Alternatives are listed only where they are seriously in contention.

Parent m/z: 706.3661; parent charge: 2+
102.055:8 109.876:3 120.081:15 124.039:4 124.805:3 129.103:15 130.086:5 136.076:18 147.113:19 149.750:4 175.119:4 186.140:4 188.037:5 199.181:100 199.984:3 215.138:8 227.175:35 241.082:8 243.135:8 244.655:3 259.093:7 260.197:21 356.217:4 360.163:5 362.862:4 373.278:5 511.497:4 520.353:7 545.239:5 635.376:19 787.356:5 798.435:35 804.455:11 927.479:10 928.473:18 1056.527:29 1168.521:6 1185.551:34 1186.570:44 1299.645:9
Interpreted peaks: 102.055 [Imm-E]; 120.081 [Imm-F]; 129.103 [y1-18]; 130.086 [y1-17]; 136.076 [Imm-Y]; 147.113 [y1]; 199.181 [a2]; 215.138 [internal LE-28]; 227.175 [b2]; 241.082 [internal EE-18]; 243.135 [internal LE]; 259.093 [internal EE]; 260.197 [y2]; 356.217 [b3]; 373.278 [y3]; 520.353 [y4]; 635.376 [y5]; 798.435 [y6]; 927.479 [y7]; 1056.527 [y8]; 1168.521 [y9-17]; 1185.551 [y9]
Potential peptides:
1. LLEEEYDFILK (0.90)
Modified residues: none
Chemical formula: C67H102N12O21
Theoretical neutral mass: 1410.7282 Da
Error: -7.5 ppm
Intensity explained: 75%
Cleavages seen: 9 of 10
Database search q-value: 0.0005
Order not shown by the fragments: none

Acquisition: This sample is of Drosophila melanogaster origin. Sample details: strain: w1118; material: sperm from seminal vesicles; time: 7 days old; medium: cornmeal medium. The protease used was trypsin. Note that the instrument was Q Exactive.